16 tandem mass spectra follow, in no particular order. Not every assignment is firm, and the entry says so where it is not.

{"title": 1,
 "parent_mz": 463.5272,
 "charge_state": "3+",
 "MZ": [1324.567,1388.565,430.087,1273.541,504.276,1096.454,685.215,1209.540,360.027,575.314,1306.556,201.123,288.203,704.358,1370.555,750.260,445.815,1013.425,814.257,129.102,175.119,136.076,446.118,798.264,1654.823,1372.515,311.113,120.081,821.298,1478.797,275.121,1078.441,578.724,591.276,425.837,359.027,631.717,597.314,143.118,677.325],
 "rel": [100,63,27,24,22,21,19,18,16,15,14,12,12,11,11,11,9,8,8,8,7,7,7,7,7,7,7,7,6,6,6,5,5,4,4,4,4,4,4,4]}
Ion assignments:
y1: 175.119
a2: 201.123
y2: 288.203
y4: 504.276
y5: 575.314
b6: 685.215
y6: 704.358
b7-64: 750.260
b7: 814.257
b8-64: 821.298
y9: 1013.425
y10-64: 1096.454
y11-64: 1209.540
y11: 1273.541
prec: 1388.565
Top hit: DLM[Oxidation]VGDEASELR, carrying a calcium ion in place of two protons (+37.947 Da) at an undetermined site (prob. 90%)
Protein: Actin-related protein 2 (ACTR2, P61160)

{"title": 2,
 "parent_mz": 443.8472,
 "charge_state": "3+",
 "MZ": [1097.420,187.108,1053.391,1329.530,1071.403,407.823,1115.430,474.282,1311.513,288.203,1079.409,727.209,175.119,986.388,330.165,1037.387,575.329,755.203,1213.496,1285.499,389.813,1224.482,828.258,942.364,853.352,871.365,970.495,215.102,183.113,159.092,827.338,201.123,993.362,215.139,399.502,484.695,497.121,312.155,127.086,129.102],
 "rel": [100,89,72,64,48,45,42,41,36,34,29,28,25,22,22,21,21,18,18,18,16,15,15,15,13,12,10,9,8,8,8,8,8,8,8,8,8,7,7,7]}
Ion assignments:
imm. W: 159.092
y1: 175.119
a2: 187.108
b2: 215.102
y2: 288.203
y3: 474.282
y7-18(2+): 484.695
y4: 575.329
a6: 727.209
b6: 755.203
y6-18: 853.352
y6: 871.365
y7: 986.388
y8-18: 1097.420
y8: 1115.430
prec: 1329.530
Top hit: DVEDEETWIR, carrying a calcium ion in place of two protons (+37.947 Da) at an undetermined site (prob. 90%)
Protein: Spectrin alpha chain, non-erythrocytic 1 (SPTAN1, Q13813)

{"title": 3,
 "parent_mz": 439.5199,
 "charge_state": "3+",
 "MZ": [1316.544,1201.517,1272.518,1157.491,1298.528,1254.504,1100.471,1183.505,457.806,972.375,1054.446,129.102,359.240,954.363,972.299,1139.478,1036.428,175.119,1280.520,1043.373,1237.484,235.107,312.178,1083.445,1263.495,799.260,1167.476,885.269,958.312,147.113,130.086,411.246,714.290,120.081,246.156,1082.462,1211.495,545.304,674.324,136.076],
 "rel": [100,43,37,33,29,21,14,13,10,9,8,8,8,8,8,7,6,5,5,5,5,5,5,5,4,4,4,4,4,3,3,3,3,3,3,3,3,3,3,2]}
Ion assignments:
y1: 175.119
y2: 246.156
y3: 359.240
y5: 545.304
y8-18: 954.363
b8: 958.312
y8: 972.375
y9-18: 1082.462
y9-17: 1083.445
y9: 1100.471
y10-18: 1183.505
y10: 1201.517
prec: 1316.544
Top hit: DTKEEMGELAR and a calcium ion in place of two protons (+37.947 Da), position not fixed by the fragments (prob. 90%)
Protein: Unconventional myosin-XVIIIa (MYO18A, Q92614)

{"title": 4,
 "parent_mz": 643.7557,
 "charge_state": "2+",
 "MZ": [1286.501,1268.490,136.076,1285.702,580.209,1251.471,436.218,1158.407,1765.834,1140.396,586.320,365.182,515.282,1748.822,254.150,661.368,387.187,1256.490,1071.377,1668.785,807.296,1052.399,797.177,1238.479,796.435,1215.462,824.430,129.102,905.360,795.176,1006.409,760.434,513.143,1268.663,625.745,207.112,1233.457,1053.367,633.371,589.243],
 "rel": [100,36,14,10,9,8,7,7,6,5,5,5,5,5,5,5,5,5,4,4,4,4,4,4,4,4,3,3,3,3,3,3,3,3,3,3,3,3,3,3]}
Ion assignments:
y1-18: 129.102
imm. Y: 136.076
a2: 207.112
y10: 1052.399
b10: 1053.367
b11: 1140.396
y11: 1215.462
prec: 1286.501
Top hit: AYGGAYDVMSSK, carrying a calcium ion in place of two protons (+37.947 Da) at an undetermined site (prob. 40%)

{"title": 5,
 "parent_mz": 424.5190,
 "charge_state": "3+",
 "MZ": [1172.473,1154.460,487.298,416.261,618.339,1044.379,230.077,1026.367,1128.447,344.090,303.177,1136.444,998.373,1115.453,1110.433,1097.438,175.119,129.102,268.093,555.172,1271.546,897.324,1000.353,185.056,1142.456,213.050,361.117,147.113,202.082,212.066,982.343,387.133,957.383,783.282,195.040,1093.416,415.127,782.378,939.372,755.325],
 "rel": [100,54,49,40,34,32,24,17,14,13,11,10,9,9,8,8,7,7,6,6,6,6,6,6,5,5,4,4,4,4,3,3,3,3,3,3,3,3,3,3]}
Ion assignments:
a2: 129.102
y1: 147.113
b6: 555.172
b8: 783.282
y8-18: 939.372
y8: 957.383
y10-18: 1097.438
y10: 1115.453
y11-18: 1154.460
y11: 1172.473
prec: 1271.546
Top hit: VGGTSDVEVNEK and a calcium ion in place of two protons (+37.947 Da), position not fixed by the fragments (prob. 90%)
Protein: 60 kDa heat shock protein, mitochondrial (HSPD1, P10809)

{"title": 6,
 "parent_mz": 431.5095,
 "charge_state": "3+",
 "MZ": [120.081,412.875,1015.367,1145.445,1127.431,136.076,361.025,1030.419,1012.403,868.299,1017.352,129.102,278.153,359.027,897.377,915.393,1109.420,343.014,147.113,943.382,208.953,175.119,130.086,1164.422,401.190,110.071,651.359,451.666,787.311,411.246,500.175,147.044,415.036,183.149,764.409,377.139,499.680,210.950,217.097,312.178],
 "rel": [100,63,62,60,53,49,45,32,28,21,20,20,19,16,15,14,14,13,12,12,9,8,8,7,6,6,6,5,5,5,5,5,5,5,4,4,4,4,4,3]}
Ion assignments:
imm. F: 120.081
y1-18: 129.102
y1-17: 130.086
y1: 147.113
y2: 278.153
y9-18: 1012.403
b9: 1015.367
y9: 1030.419
y10-18: 1127.431
y10: 1145.445
Top hit: FDDAVVQSDMK and a calcium ion in place of two protons (+37.947 Da), position not fixed by the fragments (prob. 25%)

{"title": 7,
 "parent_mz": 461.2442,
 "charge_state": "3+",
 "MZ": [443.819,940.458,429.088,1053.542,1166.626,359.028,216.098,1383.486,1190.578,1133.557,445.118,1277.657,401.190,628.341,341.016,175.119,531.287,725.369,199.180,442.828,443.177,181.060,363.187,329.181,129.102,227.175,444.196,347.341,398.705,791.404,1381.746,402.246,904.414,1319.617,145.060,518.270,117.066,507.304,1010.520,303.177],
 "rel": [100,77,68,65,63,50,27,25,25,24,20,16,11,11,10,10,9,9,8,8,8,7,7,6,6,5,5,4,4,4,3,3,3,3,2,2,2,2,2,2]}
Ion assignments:
internal GS-28: 117.066
internal GS: 145.060
y1: 175.119
internal LL-28: 199.180
b2: 216.098
internal LL: 227.175
y2: 303.177
b3: 329.181
y5(2+): 363.187
y6(2+): 398.705
y3: 402.246
y9-18(2+): 518.270
y4: 531.287
y5: 725.369
y8: 940.458
y9: 1053.542
y10: 1166.626
b11-17: 1190.578
y11-17: 1277.657
Top hit: SQLLGSAH[Carbamidomethyl]EVQR (prob. 75%)

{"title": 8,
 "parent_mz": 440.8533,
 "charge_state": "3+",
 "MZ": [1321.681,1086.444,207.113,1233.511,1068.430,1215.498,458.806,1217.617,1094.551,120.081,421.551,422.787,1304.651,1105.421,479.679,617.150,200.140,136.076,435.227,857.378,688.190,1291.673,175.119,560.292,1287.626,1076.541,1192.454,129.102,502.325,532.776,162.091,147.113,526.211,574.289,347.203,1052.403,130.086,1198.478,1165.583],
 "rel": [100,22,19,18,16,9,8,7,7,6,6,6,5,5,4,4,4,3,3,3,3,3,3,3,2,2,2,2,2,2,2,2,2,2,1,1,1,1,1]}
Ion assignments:
imm. F: 120.081
y1-18: 129.102
y1-17: 130.086
y1: 147.113
a2: 207.113
y4: 502.325
b5: 617.150
b6: 688.190
y7: 857.378
y9-18: 1068.430
y9: 1086.444
y10-18: 1215.498
y10: 1233.511
Top hit: SFNDDAMLIEK with a calcium ion in place of two protons (+37.947 Da); the site is not settled (prob. 90%)
Protein: Methylcrotonoyl-CoA carboxylase subunit alpha, mitochondrial (MCCC1, Q96RQ3)

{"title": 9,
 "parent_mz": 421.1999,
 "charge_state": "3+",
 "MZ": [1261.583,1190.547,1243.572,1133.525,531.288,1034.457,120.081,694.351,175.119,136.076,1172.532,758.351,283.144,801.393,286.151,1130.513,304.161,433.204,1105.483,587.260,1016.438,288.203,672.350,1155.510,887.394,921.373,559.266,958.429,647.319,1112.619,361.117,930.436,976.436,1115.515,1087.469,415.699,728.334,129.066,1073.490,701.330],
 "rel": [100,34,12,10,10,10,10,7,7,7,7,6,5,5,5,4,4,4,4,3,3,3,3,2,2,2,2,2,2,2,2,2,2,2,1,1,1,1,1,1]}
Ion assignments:
b2: 129.066
y1: 175.119
y2-18: 286.151
y2: 304.161
y3: 433.204
y10-17(2+): 587.260
y7: 921.373
a9: 930.436
b9: 958.429
y8-18: 1016.438
y8: 1034.457
b10: 1087.469
y9-18: 1115.515
y9: 1133.525
y10-18: 1172.532
y10: 1190.547
prec: 1261.583
Top hit: AGVLAHLEEER with a calcium ion in place of two protons (+37.947 Da); the site is not settled (prob. 90%)

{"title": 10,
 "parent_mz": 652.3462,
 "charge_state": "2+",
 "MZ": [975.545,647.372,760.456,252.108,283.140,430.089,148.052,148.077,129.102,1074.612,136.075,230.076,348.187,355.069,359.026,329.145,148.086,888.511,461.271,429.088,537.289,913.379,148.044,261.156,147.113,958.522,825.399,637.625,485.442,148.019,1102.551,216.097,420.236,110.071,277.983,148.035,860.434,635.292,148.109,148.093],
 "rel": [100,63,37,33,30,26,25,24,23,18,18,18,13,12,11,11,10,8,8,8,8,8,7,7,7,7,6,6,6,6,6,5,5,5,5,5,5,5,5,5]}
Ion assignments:
y1-18: 129.102
y1: 147.113
internal SQ: 216.097
b2: 230.076
y3: 261.156
b3: 329.145
y4: 348.187
y5: 461.271
y7: 647.372
y8: 760.456
y9: 888.511
y10-17: 958.522
y10: 975.545
y11: 1074.612
Top hit: NS[Formyl]VSQISVLSGGK (prob. 75%); or [Formyl]-NSVSQISVLSGGK (prob. 10%)
Too few site-determining ions to place the modification firmly.
Protein: Actin-related protein 2/3 complex subunit 1B (ARPC1B, O15143)

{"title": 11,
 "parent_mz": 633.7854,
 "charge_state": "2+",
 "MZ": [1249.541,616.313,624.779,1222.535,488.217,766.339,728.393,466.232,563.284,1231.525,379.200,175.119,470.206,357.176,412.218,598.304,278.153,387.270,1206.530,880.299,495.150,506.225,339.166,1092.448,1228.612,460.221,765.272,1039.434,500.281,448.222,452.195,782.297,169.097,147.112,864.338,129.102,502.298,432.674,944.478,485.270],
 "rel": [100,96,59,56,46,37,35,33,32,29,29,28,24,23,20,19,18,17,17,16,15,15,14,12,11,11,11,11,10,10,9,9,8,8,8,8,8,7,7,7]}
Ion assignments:
y1: 175.119
y3: 387.270
y7-17(2+): 432.674
y4-17: 485.270
y4: 502.298
prec-18(2+): 624.779
b7: 765.272
y6: 766.339
y7-17: 864.338
b8: 880.299
y9: 1039.434
b10: 1092.448
Top hit: LNGTDPEDVIR with a calcium ion in place of two protons (+37.947 Da); the site is not settled (prob. 90%)

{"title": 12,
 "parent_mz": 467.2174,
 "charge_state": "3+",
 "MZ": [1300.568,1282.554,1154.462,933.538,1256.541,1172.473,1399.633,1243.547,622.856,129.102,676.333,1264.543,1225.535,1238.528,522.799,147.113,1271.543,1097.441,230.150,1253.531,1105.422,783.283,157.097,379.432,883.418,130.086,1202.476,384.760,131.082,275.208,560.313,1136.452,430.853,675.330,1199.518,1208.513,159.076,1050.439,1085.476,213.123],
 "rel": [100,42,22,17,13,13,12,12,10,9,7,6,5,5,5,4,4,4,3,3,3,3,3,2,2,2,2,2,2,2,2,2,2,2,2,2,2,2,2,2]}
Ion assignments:
a2: 129.102
y1-17: 130.086
internal GT-28: 131.082
y1: 147.113
b2: 157.097
internal GT: 159.076
y2: 275.208
b8: 783.283
y9: 1085.476
y11-18: 1225.535
y11: 1243.547
b12: 1253.531
y12-18: 1282.554
y12: 1300.568
prec: 1399.633
Top hit: VGGTSDVEVNEKK + a calcium ion in place of two protons (+37.947 Da) (site open) (prob. 90%)
Protein: 60 kDa heat shock protein, mitochondrial (HSPD1, P10809)

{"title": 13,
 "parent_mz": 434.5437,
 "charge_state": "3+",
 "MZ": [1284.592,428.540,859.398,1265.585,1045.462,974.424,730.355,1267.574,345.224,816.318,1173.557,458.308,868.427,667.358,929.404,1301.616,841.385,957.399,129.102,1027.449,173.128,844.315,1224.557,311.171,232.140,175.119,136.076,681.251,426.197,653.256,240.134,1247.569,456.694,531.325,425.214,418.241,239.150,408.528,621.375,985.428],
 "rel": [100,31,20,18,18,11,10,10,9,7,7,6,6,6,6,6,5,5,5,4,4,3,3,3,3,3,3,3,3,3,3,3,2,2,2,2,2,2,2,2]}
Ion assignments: nothing assigned
Top hit: no confident match

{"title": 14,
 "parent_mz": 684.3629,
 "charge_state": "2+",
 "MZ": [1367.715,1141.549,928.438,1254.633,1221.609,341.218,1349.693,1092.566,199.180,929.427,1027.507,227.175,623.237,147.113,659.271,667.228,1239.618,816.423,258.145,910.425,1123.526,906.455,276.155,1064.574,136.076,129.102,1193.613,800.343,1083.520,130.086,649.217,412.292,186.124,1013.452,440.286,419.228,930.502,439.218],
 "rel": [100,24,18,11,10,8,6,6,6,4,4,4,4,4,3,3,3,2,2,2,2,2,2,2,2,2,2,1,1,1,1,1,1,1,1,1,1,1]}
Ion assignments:
y1-18: 129.102
y1-17: 130.086
imm. Y: 136.076
y1: 147.113
a2: 199.180
b2: 227.175
y2-18: 258.145
y2: 276.155
b3: 341.218
a4: 412.292
y3: 439.218
b4: 440.286
b7: 816.423
y7-18: 910.425
y7: 928.438
y8: 1027.507
a9: 1064.574
b9: 1092.566
y9: 1141.549
a10: 1193.613
b10: 1221.609
y10: 1254.633
prec: 1367.715
Top hit: ILNVPQELYEK + a sodium ion in place of a proton (+21.982 Da) (site open) (prob. 90%)
Protein: Acetyl-CoA carboxylase 1 (ACACA, Q13085)

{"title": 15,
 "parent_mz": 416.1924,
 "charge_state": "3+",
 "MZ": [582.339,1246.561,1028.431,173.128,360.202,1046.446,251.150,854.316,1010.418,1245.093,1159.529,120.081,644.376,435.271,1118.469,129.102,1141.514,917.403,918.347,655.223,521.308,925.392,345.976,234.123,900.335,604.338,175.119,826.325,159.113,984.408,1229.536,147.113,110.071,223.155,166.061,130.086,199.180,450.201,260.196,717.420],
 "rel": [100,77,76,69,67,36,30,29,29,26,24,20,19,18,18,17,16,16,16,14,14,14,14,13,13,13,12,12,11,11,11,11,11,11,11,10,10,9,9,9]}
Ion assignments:
imm. F: 120.081
y1-18: 129.102
y1-17: 130.086
y1: 147.113
a2: 173.128
y8-18(2+): 450.201
y4: 521.308
b6: 655.223
a8: 826.325
b8: 854.316
y8: 917.403
y9-18: 1028.431
y9: 1046.446
y10-18: 1141.514
y10: 1159.529
prec: 1246.561
Top hit: SLEGTEAQVFK, carrying a calcium ion in place of two protons (+37.947 Da) at an undetermined site (prob. 90%)
Protein: Protein flightless-1 homolog (FLII, Q13045)

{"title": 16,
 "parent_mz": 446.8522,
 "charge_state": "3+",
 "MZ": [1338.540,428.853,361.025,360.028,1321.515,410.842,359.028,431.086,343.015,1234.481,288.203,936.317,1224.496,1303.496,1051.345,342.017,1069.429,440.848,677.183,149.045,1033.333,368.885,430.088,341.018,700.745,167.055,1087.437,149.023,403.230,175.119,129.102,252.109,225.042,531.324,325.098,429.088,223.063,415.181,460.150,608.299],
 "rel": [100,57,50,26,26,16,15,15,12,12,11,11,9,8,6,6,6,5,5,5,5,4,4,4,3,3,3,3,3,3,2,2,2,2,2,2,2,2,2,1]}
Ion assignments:
y1: 175.119
b2: 252.109
y2: 288.203
y3: 403.230
y6(2+): 415.181
prec-18(3+): 440.848
b7-17(2+): 460.150
y4: 531.324
b5: 677.183
b7: 936.317
b8-18: 1033.333
b8: 1051.345
y8-18: 1069.429
y8: 1087.437
y9: 1224.496
prec: 1338.540
Top hit: NHEEEMKDLR plus a calcium ion in place of two protons (+37.947 Da), site not determined (prob. 90%)
Protein: Keratin, type I cytoskeletal 10 (KRT10, P13645)

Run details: The sample derives from Homo sapiens. Affinity purification-mass spectrometry of Twin-Strep-tagged PD-1 expressed in Jurkat T cells to define the PD-1 interactome after contact with Raji B cells, with or without PD-L1 and the superantigen SEE. Cells were lysed before or 2 and 5 min after contact, with untagged PD-1 Jurkat cells as specificity controls, in three biological replicates. The runs here are peak lists from data-dependent runs used for spectral library building. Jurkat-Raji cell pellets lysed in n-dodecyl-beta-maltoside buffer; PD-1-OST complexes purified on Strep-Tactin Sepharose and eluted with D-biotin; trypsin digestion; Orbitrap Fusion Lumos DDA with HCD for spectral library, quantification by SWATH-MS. Proteolysis: trypsin. Measured on Orbitrap Fusion Lumos. Multiply charged fragments may be listed at their singly charged m/z, since the data were charge-deconvoluted.